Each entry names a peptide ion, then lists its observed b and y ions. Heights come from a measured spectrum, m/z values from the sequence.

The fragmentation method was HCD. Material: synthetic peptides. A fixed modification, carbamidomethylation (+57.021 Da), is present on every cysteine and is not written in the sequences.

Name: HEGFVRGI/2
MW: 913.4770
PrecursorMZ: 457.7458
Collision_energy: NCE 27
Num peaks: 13
132.102 1 y1+
189.123 2 y2+
267.109 50 b2+
324.130 2 b3+
345.224 2 y3+
363.688 6 b6++
392.198 2 b7++
444.293 4 y4+
471.199 2 b4+
570.267 3 b5+
591.361 4 y5+
648.383 100 y6+
777.425 79 y7+

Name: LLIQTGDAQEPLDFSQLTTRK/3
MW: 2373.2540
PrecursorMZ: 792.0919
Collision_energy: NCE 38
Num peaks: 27
147.113 4 y1+
227.175 100 b2+
303.214 6 y2+
340.259 8 b3+
404.262 10 y3+
417.246 2 y7++
468.318 1 b4+
490.780 3 y8++
505.309 28 y4+
548.293 3 y9++
569.366 1 b5+
604.835 2 y10++
618.393 23 y5+
653.362 18 y11++
717.883 1 y12++
741.414 1 b7+
746.452 15 y6+
817.431 3 y14++
833.484 33 y7+
903.455 2 y16++
980.552 54 y8+
1095.579 34 y9+
1208.663 12 y10+
1305.716 90 y11+
1434.759 17 y12+
1562.817 3 y13+
1633.854 3 y14+

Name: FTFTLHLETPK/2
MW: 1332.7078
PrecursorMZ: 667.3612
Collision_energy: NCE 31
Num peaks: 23
147.113 15 y1+
244.166 84 y2+
249.123 74 b2+
345.213 33 y3+
362.703 15 y6++
396.192 4 b3+
419.245 12 y7++
469.769 23 y8++
474.256 17 y4+
497.239 13 b4+
543.303 78 y9++
587.340 39 y5+
593.827 47 y10++
610.324 4 b5+
724.399 100 y6+
747.382 15 b6+
837.483 48 y7+
860.466 13 b7+
938.531 67 y8+
989.509 16 b8+
1085.599 68 y9+
1090.557 15 b9+
1186.647 12 y10+

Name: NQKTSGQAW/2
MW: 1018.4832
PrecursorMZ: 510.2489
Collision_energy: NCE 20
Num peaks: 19
205.097 95 y1+
243.109 61 b2+
276.134 52 y2+
371.204 8 b3+
372.685 9 b7++
389.198 6 y7++
404.193 3 y3+
408.204 37 b8++
453.227 15 y8++
461.214 9 y4+
472.251 6 b4+
548.246 6 y5+
559.283 8 b5+
616.305 4 b6+
649.294 25 y6+
744.363 33 b7+
777.389 100 y7+
815.401 81 b8+
905.448 3 y8+

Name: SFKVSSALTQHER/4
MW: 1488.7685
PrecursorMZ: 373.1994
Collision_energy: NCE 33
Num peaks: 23
175.119 62 y1+
221.114 10 y3++
235.108 6 b2+
304.162 25 y2+
335.667 35 y5++
363.203 3 b3+
392.209 21 y6++
427.728 10 y7++
441.220 64 y3+
462.271 18 b4+
471.244 8 y8++
514.760 7 y9++
549.303 4 b5+
564.294 3 y10++
569.279 52 y4+
628.341 2 y11++
636.335 5 b6+
670.327 100 y5+
707.372 3 b7+
783.411 24 y6+
854.448 9 y7+
941.480 8 y8+
1028.512 9 y9+

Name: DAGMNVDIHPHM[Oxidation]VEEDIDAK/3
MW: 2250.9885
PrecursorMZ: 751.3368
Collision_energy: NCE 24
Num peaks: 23
147.113 6 y1+
187.071 20 b2+
218.150 26 y2+
244.093 46 b3+
333.177 6 y3+
375.133 8 b4+
446.261 8 y4+
489.176 8 b5+
588.245 9 b6+
650.298 23 y11++
703.272 5 b7+
718.827 19 y12++
775.369 13 y13++
816.356 5 b8+
832.883 40 y14++
882.417 37 y15++
939.439 100 y16++
953.415 8 b9+
1004.959 17 y17++
1017.930 6 b18++
1033.469 37 y18++
1053.449 6 b19++
1299.589 8 y11+

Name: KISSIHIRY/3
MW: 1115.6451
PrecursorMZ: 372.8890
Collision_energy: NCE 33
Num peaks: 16
182.081 3 y1+
242.186 1 b2+
294.666 57 y4++
333.700 1 b6++
338.182 27 y2+
351.208 13 y5++
394.724 13 y6++
416.250 4 b4+
438.240 39 y7++
451.266 72 y3+
494.782 7 y8++
529.334 2 b5+
588.325 100 y4+
701.409 20 y5+
788.441 32 y6+
875.473 57 y7+

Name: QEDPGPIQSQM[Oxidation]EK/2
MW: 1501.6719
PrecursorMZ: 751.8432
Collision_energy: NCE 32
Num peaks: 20
147.113 6 y1+
258.108 15 b2+
276.155 5 y2+
373.135 21 b3+
423.191 10 y3+
488.742 21 y8++
517.253 8 y9++
527.210 3 b5+
551.249 5 y4+
565.779 100 y10++
623.293 16 y11++
638.281 35 y5+
737.346 4 b7+
766.340 32 y6+
865.405 1 b8+
879.424 7 y7+
976.477 34 y8+
1033.498 26 y9+
1130.551 75 y10+
1245.578 14 y11+

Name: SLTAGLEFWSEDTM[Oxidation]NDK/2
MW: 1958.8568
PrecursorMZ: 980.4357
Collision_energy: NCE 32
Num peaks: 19
147.113 6 y1+
201.123 56 b2+
262.140 5 y2+
302.171 34 b3+
376.183 23 y3+
430.230 21 b5+
523.218 24 y4+
543.314 19 b6+
624.266 47 y5+
672.356 14 b7+
739.293 27 y6+
868.335 20 y7+
955.367 100 y8+
1005.504 4 b9+
1141.447 74 y9+
1288.515 59 y10+
1417.558 39 y11+
1587.663 18 y13+
1658.700 5 y14+

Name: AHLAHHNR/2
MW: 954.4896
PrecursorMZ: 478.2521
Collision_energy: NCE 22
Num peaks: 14
175.119 17 y1+
209.103 88 b2+
289.162 6 y2+
322.187 61 b3+
374.204 23 y6++
393.224 22 b4+
426.221 24 y3+
442.734 38 y7++
530.283 15 b5+
563.280 40 y4+
634.317 73 y5+
667.342 4 b6+
747.401 100 y6+
781.385 4 b7+

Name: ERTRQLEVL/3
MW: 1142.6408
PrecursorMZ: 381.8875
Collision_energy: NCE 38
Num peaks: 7
132.102 86 y1+
272.154 24 b4++
336.183 53 b5++
379.232 31 y6++
392.725 32 b6++
457.246 100 b7++
543.300 15 b4+

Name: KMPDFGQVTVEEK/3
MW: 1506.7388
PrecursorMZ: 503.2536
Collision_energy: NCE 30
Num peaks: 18
147.113 26 y1+
260.143 13 b2+
276.155 24 y2+
310.149 3 b5++
338.660 3 b6++
352.695 3 y6++
405.198 35 y3+
472.222 35 b4+
504.266 36 y4+
605.314 100 y5+
616.803 4 b11++
619.291 11 b5+
624.809 3 y11++
676.312 13 b6+
704.383 45 y6+
804.371 47 b7+
832.441 4 y7+
903.439 8 b8+